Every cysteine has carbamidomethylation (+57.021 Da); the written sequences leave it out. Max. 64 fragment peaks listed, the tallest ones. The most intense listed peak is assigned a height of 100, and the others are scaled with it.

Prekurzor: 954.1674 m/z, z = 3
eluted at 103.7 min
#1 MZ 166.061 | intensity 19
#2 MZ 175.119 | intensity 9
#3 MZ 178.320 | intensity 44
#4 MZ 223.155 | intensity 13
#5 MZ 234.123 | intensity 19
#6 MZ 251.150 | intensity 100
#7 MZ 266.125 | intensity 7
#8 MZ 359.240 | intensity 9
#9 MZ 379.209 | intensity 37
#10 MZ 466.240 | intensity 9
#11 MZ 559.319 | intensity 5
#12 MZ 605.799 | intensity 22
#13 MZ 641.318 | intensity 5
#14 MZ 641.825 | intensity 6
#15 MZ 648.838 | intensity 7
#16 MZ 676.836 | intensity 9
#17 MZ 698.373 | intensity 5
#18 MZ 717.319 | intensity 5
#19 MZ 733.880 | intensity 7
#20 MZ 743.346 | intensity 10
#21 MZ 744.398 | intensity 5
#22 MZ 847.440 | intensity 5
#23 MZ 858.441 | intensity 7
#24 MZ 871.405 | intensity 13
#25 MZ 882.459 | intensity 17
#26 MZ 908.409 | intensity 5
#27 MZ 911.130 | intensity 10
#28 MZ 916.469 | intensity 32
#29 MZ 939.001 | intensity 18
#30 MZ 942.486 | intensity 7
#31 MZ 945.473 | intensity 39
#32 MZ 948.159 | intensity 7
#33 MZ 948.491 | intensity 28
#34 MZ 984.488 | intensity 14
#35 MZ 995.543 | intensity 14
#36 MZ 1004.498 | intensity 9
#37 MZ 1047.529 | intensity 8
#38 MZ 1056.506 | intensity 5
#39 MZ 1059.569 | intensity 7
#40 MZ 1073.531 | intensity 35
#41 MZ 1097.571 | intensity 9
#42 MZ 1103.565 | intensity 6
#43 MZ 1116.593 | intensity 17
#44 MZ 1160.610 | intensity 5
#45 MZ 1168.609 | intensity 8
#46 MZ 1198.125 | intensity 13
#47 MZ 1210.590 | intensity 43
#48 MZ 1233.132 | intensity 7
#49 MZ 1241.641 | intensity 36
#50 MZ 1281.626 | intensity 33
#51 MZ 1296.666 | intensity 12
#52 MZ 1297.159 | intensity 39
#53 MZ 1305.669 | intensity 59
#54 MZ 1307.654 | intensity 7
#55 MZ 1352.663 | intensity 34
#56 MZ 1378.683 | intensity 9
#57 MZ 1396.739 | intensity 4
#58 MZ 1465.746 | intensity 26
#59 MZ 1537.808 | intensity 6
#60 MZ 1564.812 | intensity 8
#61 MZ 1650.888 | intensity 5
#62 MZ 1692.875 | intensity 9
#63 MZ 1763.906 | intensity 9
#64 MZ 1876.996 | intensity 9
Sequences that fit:
  LHQSYNQILAQVLAAHQSNNAAEALR (near certain, 99%)
Chemical formula: C123H198N40O39
Share of listed intensity explained: 83%
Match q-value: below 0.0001
Precursor neutral mass: 2859.480 Da
Order not shown by the fragments: N20-A21, A22-E23, A24-L25
Peak labels:
175.119  y1
223.155  a2
251.150  b2
266.125  HQ internal
359.240  y3
379.209  b3
466.240  b4
559.319  y5
605.799  y11(2+)
641.318  y12(2+)
641.825  y12(2+) M+1
648.838  b11(2+)
676.836  y13(2+)
698.373  b12(2+)
743.346  b6
744.398  y7
858.441  y8
871.405  b7
882.459  y17(2+)
916.469  y25(3+)
939.001  y18(2+)
945.473  y9
948.159  parent-H2O(3+)
948.491  parent-NH3(3+)
984.488  b8
995.543  y19(2+)
1056.506  y10-NH3
1059.569  y20(2+)
1073.531  y10
1097.571  b9
1116.593  y21(2+)
1168.609  b10
1198.125  y22(2+)
1210.590  y11
1233.132  y23-NH3(2+)
1241.641  y23(2+)
1281.626  y12
1296.666  b11
1297.159  y24-NH3(2+)
1305.669  y24(2+)
1352.663  y13
1465.746  y14
1564.812  y15
1650.888  b15
1692.875  y16
1763.906  y17
1876.996  y18

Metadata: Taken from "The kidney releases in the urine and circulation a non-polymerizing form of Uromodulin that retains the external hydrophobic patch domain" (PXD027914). Sample conditions: organism: Homo sapiens; method: Orbitrap Fusion Lumos, trypsin digest, EThcD. Proteolysis: trypsin. MS/MS fragmentation: HCD.